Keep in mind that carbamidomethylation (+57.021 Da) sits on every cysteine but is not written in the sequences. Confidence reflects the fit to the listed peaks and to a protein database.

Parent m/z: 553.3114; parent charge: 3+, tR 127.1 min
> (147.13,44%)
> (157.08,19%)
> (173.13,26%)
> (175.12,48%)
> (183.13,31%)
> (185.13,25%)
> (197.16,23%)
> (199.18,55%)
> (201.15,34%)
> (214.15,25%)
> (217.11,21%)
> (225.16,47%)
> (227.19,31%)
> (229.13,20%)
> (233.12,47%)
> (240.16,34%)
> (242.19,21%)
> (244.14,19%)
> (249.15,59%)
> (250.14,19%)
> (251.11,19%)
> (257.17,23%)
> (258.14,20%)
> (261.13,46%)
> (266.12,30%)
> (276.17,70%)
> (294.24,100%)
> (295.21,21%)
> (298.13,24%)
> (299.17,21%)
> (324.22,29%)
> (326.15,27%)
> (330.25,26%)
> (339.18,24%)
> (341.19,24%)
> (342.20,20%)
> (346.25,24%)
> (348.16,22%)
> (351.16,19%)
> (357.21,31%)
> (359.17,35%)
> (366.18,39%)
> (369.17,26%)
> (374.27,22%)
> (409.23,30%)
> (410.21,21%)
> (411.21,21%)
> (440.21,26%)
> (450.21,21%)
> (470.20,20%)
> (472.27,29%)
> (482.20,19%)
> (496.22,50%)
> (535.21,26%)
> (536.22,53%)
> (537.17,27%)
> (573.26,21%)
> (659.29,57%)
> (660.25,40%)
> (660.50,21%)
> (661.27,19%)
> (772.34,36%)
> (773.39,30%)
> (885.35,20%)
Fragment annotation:
147.13 y1 +K
294.24 y2 +F
409.23 y3 +D
496.22 y4 +S
659.29 y5 +Y
772.34 y6 +L
201.15 b2 +LS
348.16 b3 +F
276.17 y2-H2O
183.13 b2-H2O
173.13 a2
330.25 y5^2 or b3-H2O
Candidates:
  LSFKSPILLYSDFK: 0.99
Formula: C81H124N16O21; Mass error: -0.2 ppm; Cleavages seen: 8 of 13; Taxon: Escherichia coli; Residues the ladder does not order: L1-S2, K4-L8

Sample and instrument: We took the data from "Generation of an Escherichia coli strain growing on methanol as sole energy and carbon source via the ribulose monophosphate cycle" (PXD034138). The biological material was derived from Escherichia coli. The study compares the proteome of an ancestral methanol-dependent Escherichia coli strain (BW25113 ΔfrmA ΔtpiA expressing mdh, hps and phi) grown on methanol plus pyruvate with that of an evolved synthetic methylotroph grown on methanol alone. Five biological replicate cultures per strain were harvested at mid-exponential phase and analysed by label-free proteomics. Sample conditions: material: cells. Proteolytic enzyme: trypsin. Mass spectrometer: Orbitrap Fusion Lumos. MS2 resolution: low (0.5 m/z tolerance).